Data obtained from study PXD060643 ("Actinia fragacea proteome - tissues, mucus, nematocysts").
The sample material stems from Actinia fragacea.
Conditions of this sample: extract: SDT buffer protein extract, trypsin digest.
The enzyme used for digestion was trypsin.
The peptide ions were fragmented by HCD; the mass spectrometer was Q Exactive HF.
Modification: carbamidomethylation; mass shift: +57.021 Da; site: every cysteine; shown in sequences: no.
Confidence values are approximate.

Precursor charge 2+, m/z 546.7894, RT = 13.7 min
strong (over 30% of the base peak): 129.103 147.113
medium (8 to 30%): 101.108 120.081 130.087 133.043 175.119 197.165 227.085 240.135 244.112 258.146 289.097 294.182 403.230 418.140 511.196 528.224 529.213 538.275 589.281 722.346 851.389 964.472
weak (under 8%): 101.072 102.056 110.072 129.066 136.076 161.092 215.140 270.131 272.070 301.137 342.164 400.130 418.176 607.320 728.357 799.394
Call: KLEDQNAFK (99%)
PTMs: none | Formula: C48H77N13O16 | Calculated monoisotopic mass: 1091.5611 Da | Error: +2.9 ppm | Matched intensity: 58% | Backbone bonds with an ion: 8 of 8 | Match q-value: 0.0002 | Residues the ladder does not order: none
Peak assignments: imm(Q) at 101.07, a1 at 101.11, imm(E) at 102.06, imm(F) at 120.08, y1-18 at 129.10, y1-17 at 130.09, y1 at 147.11, y4^2 at 240.14, y2 at 294.18, precursor-17^2 at 538.28, y5 at 607.32, y6 at 722.35, b6 at 728.36, b7 at 799.39, y7 at 851.39, y8 at 964.47